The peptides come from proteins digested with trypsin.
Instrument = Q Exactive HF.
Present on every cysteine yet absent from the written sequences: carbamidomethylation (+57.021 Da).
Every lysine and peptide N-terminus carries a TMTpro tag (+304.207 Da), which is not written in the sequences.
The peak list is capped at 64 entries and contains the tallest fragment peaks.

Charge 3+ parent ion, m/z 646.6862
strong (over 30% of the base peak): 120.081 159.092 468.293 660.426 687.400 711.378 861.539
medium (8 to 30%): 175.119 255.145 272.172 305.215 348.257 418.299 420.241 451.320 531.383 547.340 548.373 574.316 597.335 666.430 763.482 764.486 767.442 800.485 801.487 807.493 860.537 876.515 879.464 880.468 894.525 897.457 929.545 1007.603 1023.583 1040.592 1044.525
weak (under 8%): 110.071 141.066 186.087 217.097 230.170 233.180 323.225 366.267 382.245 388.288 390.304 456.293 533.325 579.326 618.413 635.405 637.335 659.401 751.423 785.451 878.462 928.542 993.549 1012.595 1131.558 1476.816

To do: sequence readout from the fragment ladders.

Precursor m/z = 646.6862, charge = 3+, neutral mass = 1937.037 Da.

From a start of water plus a proton (19.018), the y ions read from the C-terminal end:
y1 175.119: +156.101 = R
y2 272.172: +97.053 = P
y4 468.293: +196.121 = a gap, perhaps P + V
y5 597.335: +129.042 = E
y6 711.378: +114.043 = N
y7 897.457: +186.079 = W
y8 1044.525: +147.068 = F
y9 1131.558: +87.033 = S
Intact peptide (MH+) less the final y ion: 806.49 = unidentified residues

Reading the b ions from the N-terminus, with a proton (1.007) as the start:
b1 418.299: +417.292 = L/I with the terminal +304.21
b2 531.383: +113.084 = L/I
b3 660.426: +129.043 = E
b4 807.493: +147.067 = F
b5 894.525: +87.032 = S

The steps fix LLEFSFWNE<196.121>PR, where a mass stands for residues that they leave open. L = Leu or Ile.

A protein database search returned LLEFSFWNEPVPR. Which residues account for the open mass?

PV accounts for the 196.121 gap (calc. 196.121).
Whole peptide: calculated 1937.037 Da, measured 1937.037.

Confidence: 99%
Fragment assignments: 175.119 y1; 272.172 y2; 468.293 y4; 597.335 y5; 711.378 y6; 897.457 y7; 1044.525 y8; 1131.558 y9; 418.299 b1; 531.383 b2; 660.426 b3; 807.493 b4; 894.525 b5; 255.145 y2-NH3; 579.326 y5-H2O; 876.515 b5-H2O; 1023.583 b6-H2O; 390.304 a1; 120.081 F immonium; 159.092 W immonium; 305.215 tag ion